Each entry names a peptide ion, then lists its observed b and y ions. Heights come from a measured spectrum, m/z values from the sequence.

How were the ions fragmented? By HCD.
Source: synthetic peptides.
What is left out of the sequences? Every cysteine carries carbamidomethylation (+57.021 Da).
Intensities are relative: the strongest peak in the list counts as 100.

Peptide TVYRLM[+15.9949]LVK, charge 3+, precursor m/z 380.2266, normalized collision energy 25
m/z 147.113 intensité 12 <y1>
m/z 201.123 intensité 10 <b2>
m/z 246.181 intensité 3 <y2>
m/z 388.247 intensité 2 <y6²⁺>
m/z 469.778 intensité 100 <y7²⁺>
m/z 519.312 intensité 20 <y8²⁺>
m/z 619.385 intensité 1 <y5>

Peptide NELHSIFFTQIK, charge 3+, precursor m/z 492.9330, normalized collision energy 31
m/z 147.113 intensité 12 <y1>
m/z 244.093 intensité 9 <b2>
m/z 245.155 intensité 2 <y4²⁺>
m/z 260.197 intensité 21 <y2>
m/z 291.138 intensité 2 <b5²⁺>
m/z 318.689 intensité 9 <y5²⁺>
m/z 357.177 intensité 2 <b3>
m/z 388.255 intensité 13 <y3>
m/z 392.224 intensité 6 <y6²⁺>
m/z 489.303 intensité 90 <y4>
m/z 494.236 intensité 8 <b4>
m/z 560.811 intensité 15 <y9²⁺>
m/z 581.268 intensité 14 <b5>
m/z 636.372 intensité 100 <y5>
m/z 681.874 intensité 3 <y11²⁺>
m/z 694.352 intensité 7 <b6>
m/z 783.440 intensité 66 <y6>
m/z 841.420 intensité 4 <b7>
m/z 896.524 intensité 6 <y7>
m/z 983.556 intensité 19 <y8>

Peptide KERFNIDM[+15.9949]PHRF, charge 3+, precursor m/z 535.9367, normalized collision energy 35
m/z 166.086 intensité 6 <y1>
m/z 230.127 intensité 5 <y3²⁺>
m/z 278.653 intensité 32 <y4²⁺>
m/z 322.187 intensité 14 <y2>
m/z 338.182 intensité 9 <b5²⁺>
m/z 352.171 intensité 7 <y5²⁺>
m/z 394.724 intensité 7 <b6²⁺>
m/z 409.684 intensité 3 <y6²⁺>
m/z 414.246 intensité 2 <b3>
m/z 452.238 intensité 33 <b7²⁺>
m/z 459.246 intensité 24 <y3>
m/z 525.755 intensité 4 <b8²⁺>
m/z 556.299 intensité 100 <y4>
m/z 561.314 intensité 2 <b4>
m/z 674.833 intensité 2 <y10²⁺>
m/z 675.357 intensité 15 <b5>
m/z 703.334 intensité 11 <y5>
m/z 739.354 intensité 6 <y11²⁺>
m/z 788.441 intensité 3 <b6>
m/z 818.361 intensité 7 <y6>
m/z 903.468 intensité 14 <b7>
m/z 1050.504 intensité 1 <b8>

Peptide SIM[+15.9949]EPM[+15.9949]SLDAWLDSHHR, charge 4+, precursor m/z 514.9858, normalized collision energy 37
m/z 175.119 intensité 59 <y1>
m/z 201.123 intensité 67 <b2>
m/z 225.122 intensité 8 <y3²⁺>
m/z 268.638 intensité 14 <y4²⁺>
m/z 312.178 intensité 36 <y2>
m/z 326.152 intensité 5 <y5²⁺>
m/z 348.159 intensité 18 <b3>
m/z 382.694 intensité 22 <y6²⁺>
m/z 417.207 intensité 3 <y10³⁺>
m/z 449.237 intensité 17 <y3>
m/z 475.733 intensité 25 <y7²⁺>
m/z 477.201 intensité 26 <b4>
m/z 511.252 intensité 21 <y8²⁺>
m/z 527.581 intensité 5 <y13³⁺>
m/z 536.269 intensité 72 <y4>
m/z 568.765 intensité 36 <y9²⁺>
m/z 574.254 intensité 19 <b5>
m/z 625.307 intensité 9 <y10²⁺>
m/z 651.296 intensité 100 <y5>
m/z 668.823 intensité 7 <y11²⁺>
m/z 721.290 intensité 7 <b6>
m/z 764.380 intensité 87 <y6>
m/z 790.867 intensité 5 <y13²⁺>
m/z 808.322 intensité 7 <b7>
m/z 950.459 intensité 23 <y7>
m/z 1021.496 intensité 12 <y8>
m/z 1136.523 intensité 9 <y9>

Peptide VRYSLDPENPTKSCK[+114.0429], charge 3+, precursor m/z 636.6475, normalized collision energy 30
m/z 256.177 intensité 1 <b2>
m/z 261.156 intensité 10 <y1>
m/z 367.695 intensité 6 <b6²⁺>
m/z 416.222 intensité 6 <b7²⁺>
m/z 417.711 intensité 23 <y6²⁺>
m/z 421.186 intensité 4 <y2>
m/z 474.732 intensité 4 <y7²⁺>
m/z 480.743 intensité 3 <b8²⁺>
m/z 506.272 intensité 3 <b4>
m/z 508.218 intensité 7 <y3>
m/z 537.764 intensité 2 <b9²⁺>
m/z 587.780 intensité 7 <y9²⁺>
m/z 619.356 intensité 10 <b5>
m/z 636.313 intensité 26 <y4>
m/z 734.383 intensité 100 <b6>
m/z 737.361 intensité 9 <y5>
m/z 744.378 intensité 2 <b13²⁺>
m/z 824.393 intensité 2 <b14²⁺>
m/z 831.436 intensité 5 <b7>
m/z 834.414 intensité 42 <y6>
m/z 948.457 intensité 13 <y7>
m/z 960.479 intensité 32 <b8>
m/z 1074.521 intensité 12 <b9>
m/z 1077.499 intensité 2 <y8>
m/z 1174.552 intensité 1 <y9>

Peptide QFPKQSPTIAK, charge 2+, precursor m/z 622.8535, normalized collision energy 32
m/z 147.113 intensité 24 <y1>
m/z 218.150 intensité 36 <y2>
m/z 276.134 intensité 21 <b2>
m/z 331.234 intensité 9 <y3>
m/z 436.764 intensité 7 <y8²⁺>
m/z 485.290 intensité 77 <y9²⁺>
m/z 529.334 intensité 15 <y5>
m/z 549.801 intensité 3 <b10²⁺>
m/z 558.824 intensité 12 <y10²⁺>
m/z 616.366 intensité 24 <y6>
m/z 744.425 intensité 26 <y7>
m/z 872.520 intensité 10 <y8>
m/z 914.473 intensité 3 <b8>
m/z 969.573 intensité 100 <y9>
m/z 1027.557 intensité 2 <b9>

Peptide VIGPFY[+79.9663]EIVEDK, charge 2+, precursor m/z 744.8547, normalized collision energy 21
m/z 147.113 intensité 2 <y1>
m/z 213.160 intensité 11 <b2>
m/z 262.140 intensité 3 <y2>
m/z 270.181 intensité 3 <b3>
m/z 391.182 intensité 5 <y3>
m/z 490.251 intensité 3 <y4>
m/z 610.268 intensité 22 <y9²⁺>
m/z 638.779 intensité 100 <y10²⁺>
m/z 695.321 intensité 12 <y11²⁺>
m/z 886.375 intensité 2 <b7>
m/z 975.407 intensité 2 <y7>
m/z 999.459 intensité 2 <b8>
m/z 1098.527 intensité 3 <b9>
m/z 1219.528 intensité 4 <y9>
m/z 1227.570 intensité 2 <b10>
m/z 1276.550 intensité 25 <y10>

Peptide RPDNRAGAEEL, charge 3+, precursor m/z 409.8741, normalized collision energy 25
m/z 132.102 intensité 19 <y1>
m/z 369.188 intensité 4 <b3>
m/z 384.199 intensité 2 <b7²⁺>
m/z 419.718 intensité 19 <b8²⁺>
m/z 484.239 intensité 51 <b9²⁺>
m/z 548.760 intensité 100 <b10²⁺>

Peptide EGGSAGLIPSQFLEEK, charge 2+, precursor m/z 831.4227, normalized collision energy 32
m/z 147.113 intensité 2 <y1>
m/z 187.071 intensité 2 <b2>
m/z 244.093 intensité 3 <b3>
m/z 276.155 intensité 3 <y2>
m/z 331.125 intensité 3 <b4>
m/z 402.162 intensité 3 <b5>
m/z 405.198 intensité 4 <y3>
m/z 459.183 intensité 6 <b6>
m/z 489.251 intensité 3 <y8²⁺>
m/z 518.282 intensité 9 <y4>
m/z 572.267 intensité 13 <b7>
m/z 665.350 intensité 9 <y5>
m/z 666.364 intensité 2 <y12²⁺>
m/z 685.352 intensité 5 <b8>
m/z 793.409 intensité 4 <y6>
m/z 880.441 intensité 5 <y7>
m/z 977.494 intensité 100 <y8>
m/z 1090.578 intensité 23 <y9>
m/z 1203.662 intensité 4 <y10>
m/z 1260.683 intensité 14 <y11>
m/z 1331.721 intensité 3 <y12>

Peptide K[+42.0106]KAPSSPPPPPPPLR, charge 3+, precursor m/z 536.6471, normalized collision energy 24
m/z 290.184 intensité 2 <y5²⁺>
m/z 338.711 intensité 9 <y6²⁺>
m/z 369.711 intensité 22 <b7²⁺>
m/z 370.245 intensité 2 <b3>
m/z 387.237 intensité 27 <y7²⁺>
m/z 418.237 intensité 22 <b8²⁺>
m/z 435.763 intensité 34 <y8²⁺>
m/z 466.764 intensité 12 <b9²⁺>
m/z 482.309 intensité 2 <y4>
m/z 484.290 intensité 100 <y9²⁺>
m/z 515.290 intensité 8 <b10²⁺>
m/z 527.806 intensité 3 <y10²⁺>
m/z 554.330 intensité 3 <b5>
m/z 579.361 intensité 14 <y5>
m/z 641.362 intensité 66 <b6>
m/z 676.414 intensité 47 <y6>
m/z 738.414 intensité 8 <b7>
m/z 773.467 intensité 64 <y7>
m/z 835.467 intensité 3 <b8>
m/z 870.520 intensité 23 <y8>
m/z 932.520 intensité 1 <b9>

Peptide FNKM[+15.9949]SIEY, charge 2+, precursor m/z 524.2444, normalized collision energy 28
m/z 182.081 intensité 100 <y1>
m/z 262.119 intensité 8 <b2>
m/z 311.124 intensité 8 <y2>
m/z 390.214 intensité 5 <b3>
m/z 424.208 intensité 8 <y3>
m/z 537.249 intensité 5 <b4>
m/z 624.281 intensité 12 <b5>
m/z 737.365 intensité 24 <b6>
m/z 786.370 intensité 21 <y6>
m/z 866.408 intensité 26 <b7>
m/z 900.413 intensité 16 <y7>

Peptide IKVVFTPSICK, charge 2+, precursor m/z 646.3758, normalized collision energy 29
m/z 147.113 intensité 8 <y1>
m/z 242.186 intensité 41 <b2>
m/z 307.143 intensité 14 <y2>
m/z 341.255 intensité 29 <b3>
m/z 440.323 intensité 8 <b4>
m/z 587.392 intensité 3 <b5>
m/z 589.834 intensité 26 <y10²⁺>
m/z 604.312 intensité 39 <y5>
m/z 688.439 intensité 3 <b6>
m/z 705.360 intensité 22 <y6>
m/z 852.428 intensité 48 <y7>
m/z 951.497 intensité 68 <y8>
m/z 985.608 intensité 2 <b9>
m/z 1050.565 intensité 100 <y9>
m/z 1145.639 intensité 2 <b10>